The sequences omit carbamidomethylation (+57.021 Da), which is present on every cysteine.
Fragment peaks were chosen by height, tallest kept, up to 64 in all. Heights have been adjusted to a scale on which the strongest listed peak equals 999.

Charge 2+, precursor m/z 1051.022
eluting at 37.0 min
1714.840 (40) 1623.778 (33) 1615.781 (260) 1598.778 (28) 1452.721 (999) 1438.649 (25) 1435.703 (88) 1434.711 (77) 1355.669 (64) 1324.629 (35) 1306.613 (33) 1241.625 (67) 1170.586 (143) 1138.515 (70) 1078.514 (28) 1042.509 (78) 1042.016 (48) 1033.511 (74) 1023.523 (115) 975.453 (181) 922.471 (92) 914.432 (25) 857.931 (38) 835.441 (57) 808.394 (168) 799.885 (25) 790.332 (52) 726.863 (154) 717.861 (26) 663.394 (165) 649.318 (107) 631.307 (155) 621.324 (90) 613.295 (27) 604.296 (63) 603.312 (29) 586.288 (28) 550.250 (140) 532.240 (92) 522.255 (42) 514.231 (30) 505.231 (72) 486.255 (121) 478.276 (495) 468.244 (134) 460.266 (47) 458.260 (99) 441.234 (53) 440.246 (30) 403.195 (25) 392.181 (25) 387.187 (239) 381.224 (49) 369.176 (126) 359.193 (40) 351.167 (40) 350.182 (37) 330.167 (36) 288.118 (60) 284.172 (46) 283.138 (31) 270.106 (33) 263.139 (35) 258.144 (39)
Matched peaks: y2 at 284.172, y3 at 381.224, y4 at 478.276, y6 at 663.394, y8 at 835.441, y9 at 922.471, y10 at 1023.523, y11 at 1170.586, y12 at 1241.625, y13 at 1355.669, y14 at 1452.721, y14^2 at 726.863, y15 at 1615.781, y15^2 at 808.394, y16 at 1714.840, y16^2 at 857.931, b3 at 258.144, b4 at 387.187, b5 at 486.255, b6 at 649.318, b10 at 1078.514, b14 at 1438.649, y4-18 at 460.266, y14-18 at 1434.711, y14-17 at 1435.703, y14-18^2 at 717.861, y15-17^2 at 799.885, b4-18 at 369.176, b5-18 at 468.244, b6-18 at 631.307, b9-17 at 914.432, a4 at 359.193, a5 at 458.260, a6 at 621.324, precursor-18^2 at 1042.016, precursor-17^2 at 1042.509, VY internal at 263.139, GTE-18 internal at 270.106, PNA internal at 283.138, GTE internal at 288.118, TEV internal at 330.167, EVY internal at 392.181
Top candidate: VGTEVYPNAFTSGDGKPPHK
Confidence: 99%
Alternative assignments: n/a
Modified residues: none | Chemical formula: C94H141N25O30 | Calculated mass: 2100.0276 Da | Explained intensity: 80% | Precursor neutral mass: 2100.029 Da | Residues whose order the peaks leave open: V1-T3, G13-D14, G15-K16, H19-K20

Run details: Sample organism: Nasonia vitripennis. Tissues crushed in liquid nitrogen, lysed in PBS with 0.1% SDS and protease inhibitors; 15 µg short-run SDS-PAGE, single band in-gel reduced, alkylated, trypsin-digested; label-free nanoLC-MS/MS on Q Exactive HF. Enzymatic digestion was performed using trypsin. Measurements were performed with Q Exactive HF as the instrument.